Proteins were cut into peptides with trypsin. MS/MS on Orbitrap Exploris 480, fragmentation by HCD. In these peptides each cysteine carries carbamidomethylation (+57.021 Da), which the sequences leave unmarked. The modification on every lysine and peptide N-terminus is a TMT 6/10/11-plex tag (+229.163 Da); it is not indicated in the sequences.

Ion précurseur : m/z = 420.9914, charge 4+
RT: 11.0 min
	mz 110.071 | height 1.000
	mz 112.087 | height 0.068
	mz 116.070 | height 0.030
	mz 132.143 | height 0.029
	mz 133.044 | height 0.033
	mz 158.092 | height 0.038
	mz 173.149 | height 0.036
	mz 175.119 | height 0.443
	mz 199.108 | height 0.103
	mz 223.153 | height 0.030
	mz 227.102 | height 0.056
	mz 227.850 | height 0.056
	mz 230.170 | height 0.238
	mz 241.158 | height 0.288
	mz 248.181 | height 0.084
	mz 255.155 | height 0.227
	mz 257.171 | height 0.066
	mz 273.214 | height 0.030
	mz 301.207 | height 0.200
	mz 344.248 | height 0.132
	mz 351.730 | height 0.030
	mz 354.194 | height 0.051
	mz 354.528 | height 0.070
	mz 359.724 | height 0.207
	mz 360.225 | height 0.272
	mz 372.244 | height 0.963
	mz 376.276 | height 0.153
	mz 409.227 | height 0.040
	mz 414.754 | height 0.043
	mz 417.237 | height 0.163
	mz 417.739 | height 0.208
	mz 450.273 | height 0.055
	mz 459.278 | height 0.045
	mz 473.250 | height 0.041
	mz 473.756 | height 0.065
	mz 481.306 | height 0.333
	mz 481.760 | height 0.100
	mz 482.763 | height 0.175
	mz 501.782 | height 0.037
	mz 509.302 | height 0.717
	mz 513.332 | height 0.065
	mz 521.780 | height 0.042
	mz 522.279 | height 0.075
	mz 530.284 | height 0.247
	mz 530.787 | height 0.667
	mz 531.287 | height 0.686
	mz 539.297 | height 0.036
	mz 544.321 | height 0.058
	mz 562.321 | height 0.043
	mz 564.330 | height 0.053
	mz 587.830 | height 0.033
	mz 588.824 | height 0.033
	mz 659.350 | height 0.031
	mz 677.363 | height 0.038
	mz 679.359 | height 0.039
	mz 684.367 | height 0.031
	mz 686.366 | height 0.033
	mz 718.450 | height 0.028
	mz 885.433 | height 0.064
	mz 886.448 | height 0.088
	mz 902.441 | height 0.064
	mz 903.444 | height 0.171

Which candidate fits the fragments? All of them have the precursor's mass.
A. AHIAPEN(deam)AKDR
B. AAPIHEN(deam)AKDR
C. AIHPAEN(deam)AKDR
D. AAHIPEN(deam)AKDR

Candidate D: AAHIPEN(deam)AKDR. Compare the matched b and y ions: 8 for A, 8 for B, 7 for C and 10 for D.

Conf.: 99%
Fragment assignments:
imm. H	110.07
imm. R-NH3	112.09
y1-NH3	158.09
y1	175.12
int(PE-CO)	199.11
int(PE)	227.10
intact tag	230.17
b3^2	255.16
a1	273.21
b1	301.21
a2	344.25
y4^2	359.72
b5^2	360.23
b2	372.24
y5^2	417.24
b7-H2O^2	473.25
a3	481.31
y6^2	481.76
b3	509.30
y7^2	530.28